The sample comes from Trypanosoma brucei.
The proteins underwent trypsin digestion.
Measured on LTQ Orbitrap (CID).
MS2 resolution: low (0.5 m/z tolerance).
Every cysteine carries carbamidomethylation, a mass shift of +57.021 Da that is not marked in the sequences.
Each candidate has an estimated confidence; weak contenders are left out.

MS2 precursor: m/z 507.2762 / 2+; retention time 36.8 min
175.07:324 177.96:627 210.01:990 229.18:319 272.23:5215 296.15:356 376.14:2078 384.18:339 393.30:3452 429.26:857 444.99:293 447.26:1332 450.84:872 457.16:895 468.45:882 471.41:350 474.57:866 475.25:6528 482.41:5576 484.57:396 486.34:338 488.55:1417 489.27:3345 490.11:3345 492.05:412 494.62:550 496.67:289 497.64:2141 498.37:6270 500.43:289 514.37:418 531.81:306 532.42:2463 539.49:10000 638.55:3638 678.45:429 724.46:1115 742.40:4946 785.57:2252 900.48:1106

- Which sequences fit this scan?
  IDM[Oxidation]VGPLPR - near certain

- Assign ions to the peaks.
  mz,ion
175.07,y1
229.18,b2
272.23,y2
376.14,b3
393.30,y7^2+
447.26,a4
450.84,y8^2+
457.16,b4-18
475.25,b4
482.41,y4
498.37,parent-18^2+
514.37,b5-18
532.42,b5
539.49,y5
638.55,y6
724.46,b7-18
742.40,b7
785.57,y7
900.48,y8

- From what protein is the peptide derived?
  Retrotransposon hot spot (RHS) protein, putative (3B10.190, Q584M7), residues 493 to 501 (other genes whose proteins hold it: 3).